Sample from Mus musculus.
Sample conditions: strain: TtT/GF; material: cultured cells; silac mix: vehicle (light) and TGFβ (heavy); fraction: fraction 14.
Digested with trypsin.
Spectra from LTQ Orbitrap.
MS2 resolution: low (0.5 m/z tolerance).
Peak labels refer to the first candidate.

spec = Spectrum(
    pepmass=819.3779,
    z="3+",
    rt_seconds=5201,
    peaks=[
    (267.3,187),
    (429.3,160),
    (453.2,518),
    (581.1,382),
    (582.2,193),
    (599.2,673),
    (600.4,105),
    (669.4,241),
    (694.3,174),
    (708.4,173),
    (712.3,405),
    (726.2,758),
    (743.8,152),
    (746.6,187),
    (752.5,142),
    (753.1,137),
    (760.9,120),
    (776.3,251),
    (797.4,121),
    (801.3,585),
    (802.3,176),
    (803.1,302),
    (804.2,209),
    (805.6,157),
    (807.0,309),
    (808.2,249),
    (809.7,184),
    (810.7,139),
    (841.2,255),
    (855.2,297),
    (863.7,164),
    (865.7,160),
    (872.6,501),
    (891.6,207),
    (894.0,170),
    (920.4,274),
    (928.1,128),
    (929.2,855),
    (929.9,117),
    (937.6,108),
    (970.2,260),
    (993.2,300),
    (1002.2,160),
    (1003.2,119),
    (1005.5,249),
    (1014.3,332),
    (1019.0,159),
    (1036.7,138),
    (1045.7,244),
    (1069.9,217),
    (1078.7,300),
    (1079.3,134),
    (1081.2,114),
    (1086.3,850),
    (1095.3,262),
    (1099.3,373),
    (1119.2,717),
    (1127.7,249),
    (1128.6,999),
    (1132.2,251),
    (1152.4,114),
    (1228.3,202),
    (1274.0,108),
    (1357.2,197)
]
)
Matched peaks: 453.2 = y4+, 726.2 = y7+ +GSE, 855.2 = y8+ +E, 1099.3 = y10+ +DE, 743.8 = y13++ +EEE, 872.6 = y15++ +EE, 929.2 = y16++ +I, 1014.3 = y18++ +GI, 1078.7 = y19++ +E, 1128.6 = y20++ +V, 599.2 = b6+, 712.3 = b7+ +I, 841.2 = b8+ +E, 970.2 = b9+ +E, 801.3 = b14++, 865.7 = b15++ +E, 937.6 = b17++ +GS, 1002.2 = b18++ +E, 1045.7 = b19++ +S, 1095.3 = b20++ +V, 1152.4 = b21++ +N, 863.7 = y15-H2O++, 1069.9 = y19-H2O++, 694.3 = b7-H2O+, 993.2 = b18-H2O++, 1036.7 = b19-H2O++, 1086.3 = b20-H2O++, 1228.3 = y11+ or b11+
Putative IDs:
* SIVEGIIEEEEEDEEGSESVNK[Label:13C(6)] (99%)
Modifications: a heavy SILAC label on K22; Theoretical neutral mass: 2455.1069 Da; Precursor error: +2.0 ppm; Bond coverage: 15 of 21; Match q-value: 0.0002; Protein's organism: Mus musculus; Order not fixed by the main ion series: S1-I2, G5-I6, D13-E14, G16-S17